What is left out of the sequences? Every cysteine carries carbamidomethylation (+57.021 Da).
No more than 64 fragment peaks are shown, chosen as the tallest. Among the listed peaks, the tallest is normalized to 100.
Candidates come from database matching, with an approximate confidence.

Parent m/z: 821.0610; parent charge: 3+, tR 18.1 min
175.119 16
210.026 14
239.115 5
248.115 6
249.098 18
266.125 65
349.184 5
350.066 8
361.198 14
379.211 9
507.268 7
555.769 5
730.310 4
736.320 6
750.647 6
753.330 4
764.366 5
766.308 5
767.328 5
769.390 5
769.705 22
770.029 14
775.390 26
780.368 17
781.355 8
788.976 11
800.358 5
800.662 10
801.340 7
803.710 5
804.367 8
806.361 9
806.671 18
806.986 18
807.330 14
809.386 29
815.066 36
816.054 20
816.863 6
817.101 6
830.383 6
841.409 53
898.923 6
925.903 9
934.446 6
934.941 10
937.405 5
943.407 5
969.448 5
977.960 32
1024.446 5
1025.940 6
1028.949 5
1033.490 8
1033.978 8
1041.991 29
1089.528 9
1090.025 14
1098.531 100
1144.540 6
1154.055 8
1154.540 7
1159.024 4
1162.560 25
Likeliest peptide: HQLQSADSSRHSGTGHGQASSAVR
Estimated probability: 90%
Competing matches: nothing close
Modified residues: none; Elemental formula: C97H157N39O37; Mass error: +0.4 ppm; Matched intensity: 57%; Bond coverage: 9 of 23; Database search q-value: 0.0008; Organism: Homo sapiens; Measured neutral mass: 2460.161 Da; Residues the ladder does not order: S8-R10, H11-V23
Annotated peaks:
ion	m/z
y22++	1098.53
b2	266.13
y17++	841.41
precursor-H2O+++	815.07
y20++	977.96
y21++	1041.99
y23++	1162.56
b2-NH3	249.10
b7	780.37
y1	175.12
y22-NH3++	1090.03
b3-H2O	361.20
y19++ 13C	934.94
b3	379.21
y22-H2O++	1089.53
y23-NH3++	1154.06
b4	507.27
y19++	934.45
y18++	898.92
b2-H2O	248.12
b9-NH3	937.41
y20-NH3++	969.45
b10++	555.77

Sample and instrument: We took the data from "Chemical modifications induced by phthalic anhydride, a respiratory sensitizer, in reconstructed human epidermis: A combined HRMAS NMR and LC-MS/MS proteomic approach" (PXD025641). Source species: Homo sapiens. Recorded for this sample: material: reconstructed human epidermis. Enzyme used for proteolysis: trypsin. Source instrument: Q Exactive HF.